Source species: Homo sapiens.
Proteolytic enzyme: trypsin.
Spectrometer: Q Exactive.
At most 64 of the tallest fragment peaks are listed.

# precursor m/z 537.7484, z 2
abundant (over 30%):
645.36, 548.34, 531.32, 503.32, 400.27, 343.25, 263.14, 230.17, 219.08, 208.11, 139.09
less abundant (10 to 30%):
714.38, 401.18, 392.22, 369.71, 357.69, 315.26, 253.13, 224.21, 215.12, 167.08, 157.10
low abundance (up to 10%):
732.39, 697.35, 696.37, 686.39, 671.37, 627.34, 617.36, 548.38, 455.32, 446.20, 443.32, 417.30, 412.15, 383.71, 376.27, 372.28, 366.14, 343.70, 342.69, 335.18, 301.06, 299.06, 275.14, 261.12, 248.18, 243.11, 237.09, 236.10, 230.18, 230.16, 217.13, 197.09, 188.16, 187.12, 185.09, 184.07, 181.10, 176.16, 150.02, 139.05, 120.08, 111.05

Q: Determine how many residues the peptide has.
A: 7 residues in total.

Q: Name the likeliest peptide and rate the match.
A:
1. [TMT6plex]-LGMNS[Phospho]PF, 99%

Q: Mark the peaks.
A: 400.27 (b2+), 645.36 (b4+), 531.32 (b3+), 230.17 (intact tag), 503.32 (a3+), 263.14 (y2+), 343.25 (b1+), 714.38 (b5-H3PO4+), 315.26 (a1+), 120.08 (F immonium), 617.36 (a4+), 372.28 (a2+), 627.34 (b4-H2O+), 446.20 (y4-H3PO4+)